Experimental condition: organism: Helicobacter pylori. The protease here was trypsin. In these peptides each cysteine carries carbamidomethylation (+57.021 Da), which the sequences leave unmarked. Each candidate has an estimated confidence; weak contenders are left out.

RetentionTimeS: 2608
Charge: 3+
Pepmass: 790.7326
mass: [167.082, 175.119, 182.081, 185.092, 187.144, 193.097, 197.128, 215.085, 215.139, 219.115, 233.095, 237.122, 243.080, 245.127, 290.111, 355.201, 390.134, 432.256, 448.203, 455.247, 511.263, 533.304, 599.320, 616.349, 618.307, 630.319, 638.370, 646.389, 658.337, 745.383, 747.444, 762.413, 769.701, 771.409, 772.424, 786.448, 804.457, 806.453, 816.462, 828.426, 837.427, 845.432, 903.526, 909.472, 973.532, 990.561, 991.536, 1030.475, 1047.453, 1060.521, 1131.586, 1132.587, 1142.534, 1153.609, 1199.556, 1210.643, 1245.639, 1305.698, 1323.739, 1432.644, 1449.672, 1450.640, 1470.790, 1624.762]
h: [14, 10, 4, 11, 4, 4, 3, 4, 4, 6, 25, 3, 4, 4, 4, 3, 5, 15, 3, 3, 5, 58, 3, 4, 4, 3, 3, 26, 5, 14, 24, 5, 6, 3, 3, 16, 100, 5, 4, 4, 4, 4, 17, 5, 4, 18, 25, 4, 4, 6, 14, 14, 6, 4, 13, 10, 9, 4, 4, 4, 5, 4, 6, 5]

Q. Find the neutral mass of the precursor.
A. It is 2369.176 Da, since (m/z − 1.00728) × 3 gives that value.

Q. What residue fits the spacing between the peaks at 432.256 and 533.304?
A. The spacing comes out at 101.048. That corresponds to threonine (T), residue mass 101.048.

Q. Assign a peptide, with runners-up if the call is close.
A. EMEPLYHFLGYSVGTITASVR
Match confidence: almost certain

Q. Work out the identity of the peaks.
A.
175.119: y1
187.144: int TI-28
197.128: int TI-18
215.139: int TI
233.095: a2
243.080: b2-18
390.134: b3
432.256: y4
511.263: int PLYH
533.304: y5
646.389: y6
658.337: int PLYHF
747.444: y7
786.448: y8-18
804.457: y8
903.526: y9
973.532: y10-17
990.561: y10
1047.453: b8
1142.534: b9-18
1153.609: y11
1199.556: b10-18
1210.643: y12
1323.739: y13
1470.790: y14

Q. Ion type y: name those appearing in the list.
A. y1, y4, y5, y6, y7, y8, y9, y10, y11, y12, y13 and y14.

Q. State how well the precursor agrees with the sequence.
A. Referenced to the computed m/z of 790.7315, the error is +1.4 ppm.

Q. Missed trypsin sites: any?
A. There are none.

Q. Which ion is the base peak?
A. Identity of m/z 804.457: y8 - the last 8 residues (GTITASVR), charge 1+.